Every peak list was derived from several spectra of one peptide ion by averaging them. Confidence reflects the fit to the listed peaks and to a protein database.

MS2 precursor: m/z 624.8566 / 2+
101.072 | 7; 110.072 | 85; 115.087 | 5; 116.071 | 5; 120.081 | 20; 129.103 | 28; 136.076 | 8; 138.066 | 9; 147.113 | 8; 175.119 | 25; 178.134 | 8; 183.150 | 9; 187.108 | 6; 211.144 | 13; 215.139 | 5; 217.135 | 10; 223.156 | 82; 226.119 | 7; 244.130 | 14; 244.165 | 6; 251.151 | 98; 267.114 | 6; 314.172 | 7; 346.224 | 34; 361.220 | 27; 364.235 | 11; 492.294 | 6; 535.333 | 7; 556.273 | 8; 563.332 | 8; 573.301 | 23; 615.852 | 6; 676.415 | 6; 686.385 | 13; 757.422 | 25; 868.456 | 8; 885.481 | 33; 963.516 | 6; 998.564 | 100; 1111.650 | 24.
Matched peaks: {"y_1": 175.119, "y_3": 361.220, "y_5": 573.301, "y_6": 686.385, "y_7": 757.422, "y_8": 885.481, "y_9": 998.564, "y_10": 1111.650, "b_2": 251.151, "b_3": 364.235, "b_4": 492.294, "b_5": 563.332, "b_6": 676.415, "y_5-NH3": 556.273, "y_8-NH3": 868.456, "b_3-H2O": 346.224, "a_2": 223.156, "a_5": 535.333, "p-H2O++": 615.852, "int(LP-CO)": 183.150, "int(SV)": 187.108, "int(LP)": 211.144, "imm(Q)": 101.072, "imm(H)": 110.072}
Best hit: HLLQALPDSVR
Probability correct: 99%
Mods: none
Molecular formula: C55H93N17O16
Monoisotopic mass: 1247.6986 Da
Share of listed intensity explained: 81%

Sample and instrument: Organism: Escherichia coli. Fragmentation by HCD.